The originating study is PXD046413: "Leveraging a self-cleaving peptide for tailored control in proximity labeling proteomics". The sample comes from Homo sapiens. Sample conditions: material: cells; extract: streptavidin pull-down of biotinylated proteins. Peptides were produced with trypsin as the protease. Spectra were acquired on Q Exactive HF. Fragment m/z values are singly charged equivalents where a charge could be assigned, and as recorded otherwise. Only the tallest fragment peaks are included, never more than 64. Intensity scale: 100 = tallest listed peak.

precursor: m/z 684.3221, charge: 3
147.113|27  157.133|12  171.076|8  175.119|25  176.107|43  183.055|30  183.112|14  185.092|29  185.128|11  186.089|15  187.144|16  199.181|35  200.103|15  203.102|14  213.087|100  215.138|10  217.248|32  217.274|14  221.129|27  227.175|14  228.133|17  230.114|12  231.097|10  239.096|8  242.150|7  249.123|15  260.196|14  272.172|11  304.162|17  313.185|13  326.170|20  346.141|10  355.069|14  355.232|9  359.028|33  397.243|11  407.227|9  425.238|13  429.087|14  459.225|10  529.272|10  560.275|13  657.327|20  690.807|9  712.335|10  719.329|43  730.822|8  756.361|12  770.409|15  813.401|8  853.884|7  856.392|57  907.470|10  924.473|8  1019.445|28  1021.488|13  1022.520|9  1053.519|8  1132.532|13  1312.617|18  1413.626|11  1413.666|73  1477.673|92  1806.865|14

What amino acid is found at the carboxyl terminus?
It is arginine (R).

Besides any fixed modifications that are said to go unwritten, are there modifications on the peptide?
Yes, the peptide is modified: oxidation on M8.

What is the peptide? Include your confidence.
FTPDIPTM(+15.99)LYHGTQEER 0.99

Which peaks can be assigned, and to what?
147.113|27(none)  157.133|12(none)  171.076|8(none)  175.119|25(y1)  176.107|43(none)  183.055|30(none)  183.112|14(none)  185.092|29(none)  185.128|11(none)  186.089|15(none)  187.144|16(none)  199.181|35(none)  200.103|15(none)  203.102|14(none)  213.087|100(none)  215.138|10(none)  217.248|32(none)  217.274|14(none)  221.129|27(a2)  227.175|14(none)  228.133|17(none)  230.114|12(none)  231.097|10(none)  239.096|8(none)  242.150|7(none)  249.123|15(b2)  260.196|14(none)  272.172|11(none)  304.162|17(y2)  313.185|13(none)  326.170|20(int PDI)  346.141|10(int PTM(+15.99))  355.069|14(none)  355.232|9(none)  359.028|33(none)  397.243|11(none)  407.227|9(none)  425.238|13(none)  429.087|14(none)  459.225|10(int IPTM(+15.99))  529.272|10(none)  560.275|13(none)  657.327|20(none)  690.807|9(y11++)  712.335|10(none)  719.329|43(y6)  730.822|8(y12-NH3++)  756.361|12(none)  770.409|15(none)  813.401|8(none)  853.884|7(none)  856.392|57(y7)  907.470|10(none)  924.473|8(none)  1019.445|28(y8)  1021.488|13(none)  1022.520|9(none)  1053.519|8(none)  1132.532|13(y9)  1312.617|18(none)  1413.626|11(none)  1413.666|73(y12-CH4SO)  1477.673|92(y12)  1806.865|14(none)

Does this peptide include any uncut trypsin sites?
The peptide contains none.

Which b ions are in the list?
b2.

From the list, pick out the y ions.
y1, y2, y6, y7, y8, y9, y11 and y12.

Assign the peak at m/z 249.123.
Peak m/z 249.123 -> b2: the first 2 residues (FT), charge 1+.